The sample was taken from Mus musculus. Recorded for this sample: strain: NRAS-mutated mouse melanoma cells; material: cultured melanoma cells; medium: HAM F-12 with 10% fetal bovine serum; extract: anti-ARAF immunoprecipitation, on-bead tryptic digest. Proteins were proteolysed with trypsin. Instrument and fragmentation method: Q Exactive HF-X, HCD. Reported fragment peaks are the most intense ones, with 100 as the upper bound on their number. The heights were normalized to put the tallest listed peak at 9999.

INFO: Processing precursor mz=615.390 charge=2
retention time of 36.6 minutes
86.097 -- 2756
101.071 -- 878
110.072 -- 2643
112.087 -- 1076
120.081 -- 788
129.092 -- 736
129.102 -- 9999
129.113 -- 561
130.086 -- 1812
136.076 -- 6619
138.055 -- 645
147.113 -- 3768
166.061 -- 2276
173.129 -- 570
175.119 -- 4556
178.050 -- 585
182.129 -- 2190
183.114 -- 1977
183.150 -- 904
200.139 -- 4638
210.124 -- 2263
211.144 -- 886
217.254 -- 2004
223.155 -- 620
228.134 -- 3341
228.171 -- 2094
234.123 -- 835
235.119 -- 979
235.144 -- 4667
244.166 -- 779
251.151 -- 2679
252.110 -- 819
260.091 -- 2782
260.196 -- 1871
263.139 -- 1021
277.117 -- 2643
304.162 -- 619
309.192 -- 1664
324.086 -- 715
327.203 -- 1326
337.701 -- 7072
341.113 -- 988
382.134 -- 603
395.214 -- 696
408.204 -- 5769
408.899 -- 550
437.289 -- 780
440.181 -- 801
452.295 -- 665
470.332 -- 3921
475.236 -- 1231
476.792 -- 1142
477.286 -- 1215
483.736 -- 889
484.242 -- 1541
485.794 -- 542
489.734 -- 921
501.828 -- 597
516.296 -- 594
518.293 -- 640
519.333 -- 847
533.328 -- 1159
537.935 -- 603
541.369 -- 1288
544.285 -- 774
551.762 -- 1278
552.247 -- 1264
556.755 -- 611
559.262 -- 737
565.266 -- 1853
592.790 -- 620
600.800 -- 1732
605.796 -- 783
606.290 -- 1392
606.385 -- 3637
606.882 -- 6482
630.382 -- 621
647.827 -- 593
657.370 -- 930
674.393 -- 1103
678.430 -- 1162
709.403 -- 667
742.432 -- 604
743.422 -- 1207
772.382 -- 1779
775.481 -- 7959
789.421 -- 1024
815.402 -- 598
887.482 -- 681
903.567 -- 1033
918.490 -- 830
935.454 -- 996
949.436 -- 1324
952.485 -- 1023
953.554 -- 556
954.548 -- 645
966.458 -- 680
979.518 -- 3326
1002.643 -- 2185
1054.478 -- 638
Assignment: QVVKPHAPLIK
Est. probability: 0.99
Modifications: none; Formula: C58H100N16O13; Explained intensity: 42%; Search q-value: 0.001; Neutral mass: 1228.765 Da; Cleavage: one end was not made by the enzyme; Order not shown by the fragments: Q1-V2, P8-L9
Peak annotations: 129.102 -> y1-H2O, 775.481 -> y7, 606.882 -> prec-NH3 2+, 200.139 -> a2, 470.332 -> y4, 147.113 -> y1, 606.385 -> prec-H2O 2+, 228.134 -> b2, 86.097 -> imm(L/I), 110.072 -> imm(H), 210.124 -> b2-H2O, 1002.643 -> y9, 260.196 -> y2, 130.086 -> y1-NH3, 309.192 -> b3-H2O, 327.203 -> b3, 541.369 -> y5, 477.286 -> b9-NH3 2+, 743.422 -> b7-NH3, 678.430 -> y6, 533.328 -> b10-H2O 2+, 476.792 -> b9-H2O 2+, 903.567 -> y8, 101.071 -> a1, 437.289 -> b4-H2O, 452.295 -> y8 2+, 742.432 -> b7-H2O, 501.828 -> y9 2+, 953.554 -> b9-NH3, 485.794 -> b9 2+